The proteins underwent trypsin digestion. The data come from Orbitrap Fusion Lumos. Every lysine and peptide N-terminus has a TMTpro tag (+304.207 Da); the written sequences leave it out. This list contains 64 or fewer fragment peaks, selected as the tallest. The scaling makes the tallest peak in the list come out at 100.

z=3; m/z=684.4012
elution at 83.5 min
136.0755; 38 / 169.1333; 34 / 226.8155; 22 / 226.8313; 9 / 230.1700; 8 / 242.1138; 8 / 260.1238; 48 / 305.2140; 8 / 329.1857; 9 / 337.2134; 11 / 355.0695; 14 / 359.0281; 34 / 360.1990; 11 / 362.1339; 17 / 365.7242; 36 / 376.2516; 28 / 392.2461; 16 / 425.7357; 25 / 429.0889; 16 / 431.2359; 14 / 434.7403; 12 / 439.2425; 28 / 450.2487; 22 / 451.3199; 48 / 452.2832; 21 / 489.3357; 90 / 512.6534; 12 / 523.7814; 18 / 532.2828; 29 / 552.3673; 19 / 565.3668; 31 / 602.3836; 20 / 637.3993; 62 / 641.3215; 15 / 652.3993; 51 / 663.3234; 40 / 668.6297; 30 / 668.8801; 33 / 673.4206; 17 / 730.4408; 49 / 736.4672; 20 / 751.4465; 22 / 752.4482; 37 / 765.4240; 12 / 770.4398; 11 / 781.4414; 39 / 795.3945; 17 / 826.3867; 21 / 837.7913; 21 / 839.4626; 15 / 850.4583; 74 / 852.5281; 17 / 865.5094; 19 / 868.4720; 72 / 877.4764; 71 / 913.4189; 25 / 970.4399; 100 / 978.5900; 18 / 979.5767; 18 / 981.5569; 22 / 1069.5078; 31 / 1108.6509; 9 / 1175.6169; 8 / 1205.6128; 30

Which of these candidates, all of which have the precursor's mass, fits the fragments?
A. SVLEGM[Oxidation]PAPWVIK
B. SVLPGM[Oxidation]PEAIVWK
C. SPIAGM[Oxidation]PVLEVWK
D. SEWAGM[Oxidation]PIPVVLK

Option C: SPIAGM[Oxidation]PVLEVWK.

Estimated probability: 0.99
Explained peaks:
mz,ion
305.2140,intact tag
392.2461,b1
451.3199,y1
602.3836,b3
637.3993,y2
673.4206,b4
730.4408,b5
736.4672,y3
865.5094,y4
877.4764,b6
978.5900,y5
Likely co-fragmented peptide: AIYESLVGSYMTAGQR/3 at m/z 684.02, with y3 360.1990, y4 431.2359, b2 489.3357, y5 532.2828, b3 652.3993, y6 663.3234, b4 781.4414, y7 826.3867, b5 868.4720, y8 913.4189, y9 970.4399, b6 981.5569, y10 1069.5078